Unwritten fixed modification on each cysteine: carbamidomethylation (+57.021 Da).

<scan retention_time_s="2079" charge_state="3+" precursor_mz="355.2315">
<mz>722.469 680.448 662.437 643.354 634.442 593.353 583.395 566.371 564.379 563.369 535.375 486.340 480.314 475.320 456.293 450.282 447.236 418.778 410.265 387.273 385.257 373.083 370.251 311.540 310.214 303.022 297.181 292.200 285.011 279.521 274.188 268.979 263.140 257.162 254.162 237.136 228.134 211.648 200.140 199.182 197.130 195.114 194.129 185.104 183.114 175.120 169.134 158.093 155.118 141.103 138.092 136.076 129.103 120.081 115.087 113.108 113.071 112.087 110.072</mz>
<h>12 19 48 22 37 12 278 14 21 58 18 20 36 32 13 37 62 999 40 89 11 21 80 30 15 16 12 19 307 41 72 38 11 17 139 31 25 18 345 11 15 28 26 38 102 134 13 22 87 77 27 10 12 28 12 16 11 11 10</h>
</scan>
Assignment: NLPRPVLVR
Confidence: 99%
Close rivals: none in contention
PTMs: none; Calculated mass: 1062.6662 Da; Precursor mass error: +6.1 ppm; Intensity explained: 68%; Bond coverage: 8 of 8; Protein match: Probable ATP-dependent RNA helicase DDX28 (DDX28, Q9NUL7); Position in protein: 55-63; Taxon: Homo sapiens; Order not shown by the fragments: none
Interpreted peaks: imm(R-17) at 112.087, y1-17 at 158.093, internal PV-28 at 169.134, y1 at 175.120, internal PV at 197.130, a2 at 200.140, b2 at 228.134, internal PR at 254.162, y2-17 at 257.162, y2 at 274.188, y7(3+) at 279.521, y5(2+) at 292.200, internal PVL at 310.214, y6(2+) at 370.251, y3 at 387.273, y7-17(2+) at 410.265, y7(2+) at 418.778, internal PRPV at 450.282, y8(2+) at 475.320, y4 at 486.340, internal PRPVL at 563.369, y5-17 at 566.371, y5 at 583.395, internal PRPVLV at 662.437, y6-17 at 722.469

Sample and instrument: The sample material stems from Homo sapiens. Protease for the digest: trypsin. The spectra were recorded with HCD fragmentation.